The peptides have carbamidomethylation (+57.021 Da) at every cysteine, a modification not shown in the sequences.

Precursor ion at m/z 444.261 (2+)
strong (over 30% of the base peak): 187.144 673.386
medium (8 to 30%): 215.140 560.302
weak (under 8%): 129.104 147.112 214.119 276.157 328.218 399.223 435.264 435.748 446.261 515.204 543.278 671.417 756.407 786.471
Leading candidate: TLLNGIEK, 99%
Modifications: none; Chemical formula: C39H70N10O13; Cleavages seen: 6 of 7; Organism: Actinidia chinensis
Interpreted peaks: y1 +K at 147.11; y2 +E at 276.16; y4 +GI at 446.26; y5 +N at 560.30; y6 +L at 673.39; y7 +L at 786.47; b2 +TL at 215.14; b3 +L at 328.22; y5-NH3 at 543.28; a2 at 187.14; precursor-H2O²⁺ at 435.26; precursor-NH3²⁺ at 435.75

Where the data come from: The sample comes from Actinidia chinensis. Experimental condition: material: extracellular vesicles from pollen; treatment: germinated pollen; medium: germination medium (10% sucrose, boric acid, calcium nitrate). The protease used was trypsin. The measurements were made on TripleTOF 6600.